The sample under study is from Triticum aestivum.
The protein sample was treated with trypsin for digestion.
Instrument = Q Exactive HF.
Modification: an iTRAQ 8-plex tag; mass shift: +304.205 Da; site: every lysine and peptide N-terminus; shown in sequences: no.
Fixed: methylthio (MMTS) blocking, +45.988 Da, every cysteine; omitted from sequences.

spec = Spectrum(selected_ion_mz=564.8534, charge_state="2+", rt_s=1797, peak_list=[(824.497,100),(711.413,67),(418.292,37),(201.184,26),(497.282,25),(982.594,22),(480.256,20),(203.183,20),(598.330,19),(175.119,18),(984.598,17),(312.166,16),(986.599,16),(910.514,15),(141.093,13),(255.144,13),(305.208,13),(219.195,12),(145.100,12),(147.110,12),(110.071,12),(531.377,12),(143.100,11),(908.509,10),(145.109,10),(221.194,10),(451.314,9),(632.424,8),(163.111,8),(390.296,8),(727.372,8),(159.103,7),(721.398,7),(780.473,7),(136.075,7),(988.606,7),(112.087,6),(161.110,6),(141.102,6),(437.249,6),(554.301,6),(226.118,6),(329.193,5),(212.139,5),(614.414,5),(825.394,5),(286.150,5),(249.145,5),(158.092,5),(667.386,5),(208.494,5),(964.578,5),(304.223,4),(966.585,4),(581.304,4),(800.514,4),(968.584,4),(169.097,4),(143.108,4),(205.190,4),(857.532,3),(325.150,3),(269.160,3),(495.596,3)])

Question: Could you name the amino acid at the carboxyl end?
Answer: R, arginine.

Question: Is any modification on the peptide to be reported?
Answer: No.

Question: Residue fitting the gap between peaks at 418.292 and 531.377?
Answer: The residue matching the gap of 113.085 is leucine or isoleucine (L/I), residue mass 113.084.

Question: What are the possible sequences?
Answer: IITPAGPR
Confidence: confident

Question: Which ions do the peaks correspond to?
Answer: y1 at 175.119, y3 at 329.193, y5 at 497.282, y5^2 at 249.145, y6 at 598.330, y7 at 711.413, b1 at 418.292, b2 at 531.377, b3 at 632.424, b5 at 800.514, b6 at 857.532, y1-NH3 at 158.092, y2-NH3 at 255.144, y3-NH3 at 312.166, y5-NH3 at 480.256, y6-NH3 at 581.304, b3-H2O at 614.414, internal PAG at 226.118, imm R-NH3 at 112.087

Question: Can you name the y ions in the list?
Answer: y1, y3, y5, y6 and y7.

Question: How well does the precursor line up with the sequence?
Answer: The calculated value is m/z 564.8558, and the resulting error is -4.2 ppm.